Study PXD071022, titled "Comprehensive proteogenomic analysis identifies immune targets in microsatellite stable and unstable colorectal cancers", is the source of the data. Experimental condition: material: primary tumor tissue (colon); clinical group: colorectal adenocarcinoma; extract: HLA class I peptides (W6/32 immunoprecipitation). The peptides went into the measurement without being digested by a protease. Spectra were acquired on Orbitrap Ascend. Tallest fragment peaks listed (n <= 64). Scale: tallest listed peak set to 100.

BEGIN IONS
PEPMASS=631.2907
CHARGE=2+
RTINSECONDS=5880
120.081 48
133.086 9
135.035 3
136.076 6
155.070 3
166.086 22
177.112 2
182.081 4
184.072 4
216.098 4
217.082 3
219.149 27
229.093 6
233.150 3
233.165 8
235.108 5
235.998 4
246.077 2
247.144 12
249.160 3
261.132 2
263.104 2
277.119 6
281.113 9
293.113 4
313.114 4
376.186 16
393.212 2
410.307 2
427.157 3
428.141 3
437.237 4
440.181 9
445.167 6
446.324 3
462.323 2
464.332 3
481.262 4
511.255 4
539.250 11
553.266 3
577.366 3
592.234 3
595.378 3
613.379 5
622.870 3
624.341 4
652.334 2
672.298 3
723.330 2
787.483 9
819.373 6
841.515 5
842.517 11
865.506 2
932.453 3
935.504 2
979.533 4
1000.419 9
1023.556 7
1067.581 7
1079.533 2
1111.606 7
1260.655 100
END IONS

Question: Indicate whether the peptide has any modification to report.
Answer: No modifications to list.

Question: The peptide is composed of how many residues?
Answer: It contains 10 residues.

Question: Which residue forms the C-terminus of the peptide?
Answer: Phenylalanine, symbol F.

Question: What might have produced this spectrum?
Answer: VFEYINNTDF, probability 99%

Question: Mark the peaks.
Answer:
  120.081 imm F
  136.076 imm Y
  166.086 y1
  219.149 a2
  247.144 b2
  263.104 y2-H2O
  281.113 y2
  376.186 b3
  440.181 internal FEY
  445.167 internal NNTD
  511.255 a4
  539.250 b4
  553.266 internal FEYI
  592.234 y5-H2O
  624.341 a5
  652.334 b5
  723.330 y6

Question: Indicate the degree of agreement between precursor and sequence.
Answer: Computed m/z 631.2904, giving +0.5 ppm error.

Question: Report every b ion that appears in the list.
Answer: b2, b3, b4 and b5.